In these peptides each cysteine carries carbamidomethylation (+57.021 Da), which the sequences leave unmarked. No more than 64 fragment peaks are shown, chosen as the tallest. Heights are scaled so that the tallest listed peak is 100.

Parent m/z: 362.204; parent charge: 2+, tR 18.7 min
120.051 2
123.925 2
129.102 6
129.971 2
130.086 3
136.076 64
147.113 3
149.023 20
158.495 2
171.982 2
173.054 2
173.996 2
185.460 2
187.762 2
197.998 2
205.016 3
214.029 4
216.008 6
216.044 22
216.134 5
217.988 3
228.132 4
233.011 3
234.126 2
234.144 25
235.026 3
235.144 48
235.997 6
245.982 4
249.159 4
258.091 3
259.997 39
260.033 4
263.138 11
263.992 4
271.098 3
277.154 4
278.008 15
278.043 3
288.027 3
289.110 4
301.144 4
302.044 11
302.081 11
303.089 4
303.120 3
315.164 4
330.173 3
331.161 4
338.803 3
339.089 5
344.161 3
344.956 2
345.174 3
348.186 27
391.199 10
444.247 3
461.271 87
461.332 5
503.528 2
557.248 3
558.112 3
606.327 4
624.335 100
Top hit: VYLNSK - high, 99%
Modifications: none; Theoretical neutral mass: 722.3963 Da; Matched intensity: 64%; Bond coverage: 5 of 5; From protein: Cytoplasmic phosphatidylinositol transfer protein 1 (PITPNC1, Q9UKF7); Species: Homo sapiens; Neutral mass: 722.393 Da
What each peak is:
120.051 2 unknown
123.925 2 unknown
129.102 6 y1-H2O
129.971 2 unknown
130.086 3 y1-NH3
136.076 64 immonium Y
147.113 3 y1
149.023 20 unknown
158.495 2 unknown
171.982 2 unknown
173.054 2 unknown
173.996 2 unknown
185.460 2 unknown
187.762 2 unknown
197.998 2 unknown
205.016 3 unknown
214.029 4 unknown
216.008 6 unknown
216.044 22 unknown
216.134 5 y2-H2O
217.988 3 unknown
228.132 4 internal-LN
233.011 3 unknown
234.126 2 unknown
234.144 25 y2
235.026 3 unknown
235.144 48 a2
235.997 6 unknown
245.982 4 unknown
249.159 4 internal-YL-CO
258.091 3 unknown
259.997 39 unknown
260.033 4 unknown
263.138 11 b2
263.992 4 unknown
271.098 3 unknown
277.154 4 internal-YL
278.008 15 unknown
278.043 3 unknown
288.027 3 unknown
289.110 4 unknown
301.144 4 unknown
302.044 11 unknown
302.081 11 unknown
303.089 4 unknown
303.120 3 unknown
315.164 4 internal-LNS
330.173 3 y3-H2O
331.161 4 y3-NH3
338.803 3 unknown
339.089 5 unknown
344.161 3 unknown
344.956 2 unknown
345.174 3 unknown
348.186 27 y3
391.199 10 internal-YLN
444.247 3 y4-NH3
461.271 87 y4
461.332 5 unknown
503.528 2 unknown
557.248 3 unknown
558.112 3 unknown
606.327 4 y5-H2O
624.335 100 y5

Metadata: Taxon: Homo sapiens. Protease: trypsin. Spectra were acquired by HCD fragmentation.